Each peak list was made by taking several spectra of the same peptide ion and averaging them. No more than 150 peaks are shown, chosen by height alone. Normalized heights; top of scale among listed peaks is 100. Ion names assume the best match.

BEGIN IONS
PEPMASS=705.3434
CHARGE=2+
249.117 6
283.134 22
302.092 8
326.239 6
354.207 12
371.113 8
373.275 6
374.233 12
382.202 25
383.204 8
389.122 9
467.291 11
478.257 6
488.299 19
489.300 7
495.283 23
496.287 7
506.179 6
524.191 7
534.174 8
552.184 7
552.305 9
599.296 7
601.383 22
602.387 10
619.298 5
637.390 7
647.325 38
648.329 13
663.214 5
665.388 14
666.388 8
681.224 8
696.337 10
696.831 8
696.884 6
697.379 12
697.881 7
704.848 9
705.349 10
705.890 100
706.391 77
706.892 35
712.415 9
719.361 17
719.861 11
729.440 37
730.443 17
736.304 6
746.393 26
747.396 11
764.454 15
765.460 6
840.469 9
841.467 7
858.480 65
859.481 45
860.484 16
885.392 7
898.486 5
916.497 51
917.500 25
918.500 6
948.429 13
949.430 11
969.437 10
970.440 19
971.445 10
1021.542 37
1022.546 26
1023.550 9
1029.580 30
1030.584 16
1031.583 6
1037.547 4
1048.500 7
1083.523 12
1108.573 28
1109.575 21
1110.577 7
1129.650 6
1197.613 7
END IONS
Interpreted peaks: 373.275 y(3) +ILK, 488.299 y(4) +D, 601.383 y(5) +L, 729.440 y(6) +Q, 858.480 y(7) +E, 1021.542 y(8) +Y, 1108.573 y(9) +S, 302.092 b(3) +GDE, 389.122 b(4) +S, 552.184 b(5) +Y, 681.224 b(6) +E, 712.415 y(6)-NH3, 840.469 y(7)-H2O, 371.113 b(4)-H2O, 534.174 b(5)-H2O, 663.214 b(6)-H2O, 524.191 a(5), 696.337 p-H2O++, 489.300 y(4) M+1, 602.387 y(5) M+1, 696.831 p-H2O++ M+1, 730.443 y(6) M+1, 841.467 y(7)-H2O M+1, 859.481 y(7) M+1, 860.484 y(7) M+2, 1022.546 y(8) M+1, 1023.550 y(8) M+2, 1109.575 y(9) M+1, 1110.577 y(9) M+2
Peptide matches:
1. GDESYEQLDILK | very high, 99%
Elemental formula: C61H96N14O24
Theoretical neutral mass: 1408.6722 Da
Intensity explained: 36%
Order taken from the database: G1-E3, I10-K12

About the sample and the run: Sample species: Zea mays. Fragmentation | CID.